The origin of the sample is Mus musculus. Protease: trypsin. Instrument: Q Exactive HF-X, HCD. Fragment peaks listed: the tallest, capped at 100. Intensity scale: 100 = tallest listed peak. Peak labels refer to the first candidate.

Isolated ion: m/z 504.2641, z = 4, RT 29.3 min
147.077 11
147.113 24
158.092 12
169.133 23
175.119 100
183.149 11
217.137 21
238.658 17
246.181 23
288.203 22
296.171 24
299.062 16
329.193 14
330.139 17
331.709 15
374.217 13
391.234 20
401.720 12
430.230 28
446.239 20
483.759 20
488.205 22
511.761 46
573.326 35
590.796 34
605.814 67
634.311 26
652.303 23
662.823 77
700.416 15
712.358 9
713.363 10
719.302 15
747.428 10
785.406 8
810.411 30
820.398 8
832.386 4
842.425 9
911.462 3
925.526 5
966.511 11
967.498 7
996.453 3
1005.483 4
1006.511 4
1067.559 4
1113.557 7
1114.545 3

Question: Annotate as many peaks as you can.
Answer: {"y1": 175.119, "y3": 329.193, "y7^2+": 401.720, "y8^2+": 430.230, "y9^2+": 511.761, "y11^2+": 590.796, "y12^2+": 634.311, "y13^2+": 662.823, "y14^2+": 712.358, "b5^2+": 296.171, "b7": 747.428, "b7^2+": 374.217, "y1-NH3": 158.092, "y7-NH3": 785.406, "y8-NH3": 842.425, "y9-NH3": 1005.483, "b5-H2O": 573.326, "b18-H2O^2+": 911.462}

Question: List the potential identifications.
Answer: HRPLSVGSSAYGPGYRPGR
Reliability: 99%

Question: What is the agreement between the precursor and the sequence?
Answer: m/z (calc) = 504.2646; error = -1.0 ppm.

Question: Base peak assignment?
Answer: The peak at m/z 175.119 is assigned to y1, which represents the last residue (R), charge 1+.